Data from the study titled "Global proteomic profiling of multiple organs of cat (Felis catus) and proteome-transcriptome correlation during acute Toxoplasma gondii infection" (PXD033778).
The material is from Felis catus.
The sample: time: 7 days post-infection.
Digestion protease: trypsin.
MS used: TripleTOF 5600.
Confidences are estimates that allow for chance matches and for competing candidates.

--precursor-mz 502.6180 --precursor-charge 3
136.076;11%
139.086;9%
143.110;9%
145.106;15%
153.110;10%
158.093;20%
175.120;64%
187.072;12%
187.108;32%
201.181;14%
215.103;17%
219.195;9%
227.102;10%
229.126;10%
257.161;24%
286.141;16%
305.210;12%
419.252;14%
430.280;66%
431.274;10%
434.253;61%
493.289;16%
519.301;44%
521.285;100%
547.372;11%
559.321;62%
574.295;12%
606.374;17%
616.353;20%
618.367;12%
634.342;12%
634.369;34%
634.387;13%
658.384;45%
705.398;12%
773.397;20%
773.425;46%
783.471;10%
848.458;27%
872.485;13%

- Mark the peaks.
  175.120 = y1 +R, 430.280 = y4 +GVV, 559.321 = y5 +E, 658.384 = y6 +V, 773.425 = y7 +D, 872.485 = y8 +V, 493.289 = y9(2+) +I, 434.253 = b1 +[+304.2054]-E, 521.285 = b2 +S, 634.369 = b3 +I, 848.458 = b5 +VD, 158.093 = y1-NH3, 257.161 = y2-NH3, 616.353 = b3-H2O, 606.374 = a3, 187.072 = internal EG, 187.108 = internal VD-CO, 215.103 = internal VD, 286.141 = internal VEG

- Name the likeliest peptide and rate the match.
  1) [+304.2054]-ESIVDVEGVVR: 99%

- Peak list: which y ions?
  y1, y4, y5, y6, y7, y8 and y9.

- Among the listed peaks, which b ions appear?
  b1, b2, b3 and b5.

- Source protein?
  Aspartate--tRNA ligase, cytoplasmic (DARS1, A0ABI7YHC1), residues 111 to 121.

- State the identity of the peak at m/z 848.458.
  Ion: b5. m/z: 848.458. Corresponds to the first 5 residues (ESIVD), charge 1+.